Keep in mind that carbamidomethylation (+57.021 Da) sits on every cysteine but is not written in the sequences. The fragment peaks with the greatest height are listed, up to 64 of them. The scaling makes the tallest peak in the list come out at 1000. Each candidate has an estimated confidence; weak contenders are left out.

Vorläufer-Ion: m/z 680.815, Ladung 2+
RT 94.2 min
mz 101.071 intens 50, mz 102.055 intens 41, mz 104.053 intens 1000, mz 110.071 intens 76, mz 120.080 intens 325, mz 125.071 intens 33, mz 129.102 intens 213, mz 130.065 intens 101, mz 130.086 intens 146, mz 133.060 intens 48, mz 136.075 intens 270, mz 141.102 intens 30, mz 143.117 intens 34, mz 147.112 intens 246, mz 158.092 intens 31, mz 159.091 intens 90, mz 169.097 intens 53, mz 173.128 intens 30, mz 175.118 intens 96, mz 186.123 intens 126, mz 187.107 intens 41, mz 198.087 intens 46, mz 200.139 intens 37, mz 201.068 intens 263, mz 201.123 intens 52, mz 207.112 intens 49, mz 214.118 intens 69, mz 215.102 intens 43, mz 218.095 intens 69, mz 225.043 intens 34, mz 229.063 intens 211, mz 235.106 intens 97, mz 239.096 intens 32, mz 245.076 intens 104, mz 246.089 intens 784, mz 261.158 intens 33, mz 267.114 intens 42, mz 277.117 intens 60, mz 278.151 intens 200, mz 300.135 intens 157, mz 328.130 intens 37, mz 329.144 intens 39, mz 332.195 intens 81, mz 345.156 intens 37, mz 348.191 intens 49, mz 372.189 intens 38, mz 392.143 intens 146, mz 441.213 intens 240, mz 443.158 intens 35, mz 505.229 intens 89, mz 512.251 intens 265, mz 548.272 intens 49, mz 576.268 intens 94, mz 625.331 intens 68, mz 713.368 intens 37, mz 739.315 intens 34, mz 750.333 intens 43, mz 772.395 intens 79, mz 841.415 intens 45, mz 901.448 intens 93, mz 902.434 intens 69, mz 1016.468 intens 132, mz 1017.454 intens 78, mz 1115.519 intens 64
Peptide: MNVDEFLAYMK
Probability correct: 99%
Chemical formula: C61H93N13O18S2
Calculated monoisotopic mass: 1359.6203 Da
Matched intensity: 75%
Backbone bonds with an ion: 9 of 10
Protein match: ATP citrate lyase, alpha subunit (aclA, A0A0K2G940)
Residues: 469-479
Taxon: Nitrospira moscoviensis
Neutral mass: 1359.615 Da
Stretches of unproven order: M1-N2
Fragment annotation:
147.11  y1 +K
278.15  y2 +M
441.21  y3 +Y
512.25  y4 +A
625.33  y5 +L
772.40  y6 +F
901.45  y7 +E
1016.47  y8 +D
246.09  b2 +MN
345.16  b3 +V
129.10  y1-H2O
130.09  y1-NH3
229.06  b2-NH3
328.13  b3-NH3
443.16  b4-NH3
218.10  a2
186.12  int. NV-CO
187.11  int. VD-CO
207.11  int. AY-CO
214.12  int. NV
215.10  int. VD
235.11  int. AY
245.08  int. DE
261.16  int. FL
277.12  int. EF
329.14  int. NVD
332.20  int. FLA
348.19  int. LAY
392.14  int. DEF
505.23  int. DEFL
102.06  immonium E
104.05  immonium M
120.08  immonium F
136.08  immonium Y

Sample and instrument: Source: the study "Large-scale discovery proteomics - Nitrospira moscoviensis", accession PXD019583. The sample was prepared from Nitrospira moscoviensis. Experimental condition: run type: fraction series; strain: M-1; genome: NZ_CP011801.1; material: cells; medium: NOB mineral salts medium with nitrite; setting: membrane bioreactor, steady state; extract: soluble protein fraction, high pH reversed-phase fractionated; fraction: high pH fraction 6. The proteins had been digested by trypsin. Source instrument: Q Exactive.